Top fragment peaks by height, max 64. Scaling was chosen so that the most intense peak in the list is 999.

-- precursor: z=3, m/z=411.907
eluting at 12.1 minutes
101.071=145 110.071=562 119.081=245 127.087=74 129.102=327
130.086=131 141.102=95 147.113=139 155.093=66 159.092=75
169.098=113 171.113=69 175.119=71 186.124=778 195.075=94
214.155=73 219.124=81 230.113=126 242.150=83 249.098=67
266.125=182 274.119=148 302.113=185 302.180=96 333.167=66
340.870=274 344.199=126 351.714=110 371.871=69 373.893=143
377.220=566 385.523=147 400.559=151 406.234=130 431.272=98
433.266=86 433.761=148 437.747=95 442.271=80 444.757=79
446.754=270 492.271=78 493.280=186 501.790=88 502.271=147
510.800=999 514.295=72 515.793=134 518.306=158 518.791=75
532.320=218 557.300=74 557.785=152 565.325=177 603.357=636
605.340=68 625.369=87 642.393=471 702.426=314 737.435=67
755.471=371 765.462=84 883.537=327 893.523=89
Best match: NVHQIPRLEK [near certain]
Modifications: none; Formula: C54H92N18O15; Monoisotopic mass: 1232.6990 Da; Share of listed intensity explained: 46%; Cleavages seen: 6 of 9; Protein's organism: Akkermansia muciniphila; Order not fixed by the main ion series: P6-E9
Labelled peaks:
- y8++, 510.80
- a2+, 186.12
- immonium H, 110.07
- y5+, 642.39
- y6+, 755.47
- y7+, 883.54
- y1-H2O+, 129.10
- y8+++, 340.87
- y7-NH3++, 433.76
- immonium Q, 101.07
- y9+++, 373.89
- y1+, 147.11
- y1-NH3+, 130.09
- prec-NH3+++, 406.23
- y8-H2O++, 501.79
- y5-NH3+, 625.37
- y7-H2O++, 433.27
- y7++, 442.27
- b3-H2O+, 333.17
Probably mixed in: TQDWVATQKR, 3+, precursor 411.55. Ions: y1+ 175.12, b2+ 230.11, y3+ 431.27, y4+ 532.32, y5+ 603.36, y6+ 702.43

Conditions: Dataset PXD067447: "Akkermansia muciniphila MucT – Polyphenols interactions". The sample originates from Akkermansia muciniphila ATCC BAA-835. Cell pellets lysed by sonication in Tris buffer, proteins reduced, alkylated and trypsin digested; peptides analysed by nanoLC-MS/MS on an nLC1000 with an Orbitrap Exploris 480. Conditions of this sample: strain: MucT (ATCC BAA-835); material: cells; medium: basal medium; treatment: vehicle control; time: 12 h. Digestion of the proteins employed trypsin. Spectra were recorded on Orbitrap Exploris 480 using HCD fragmentation.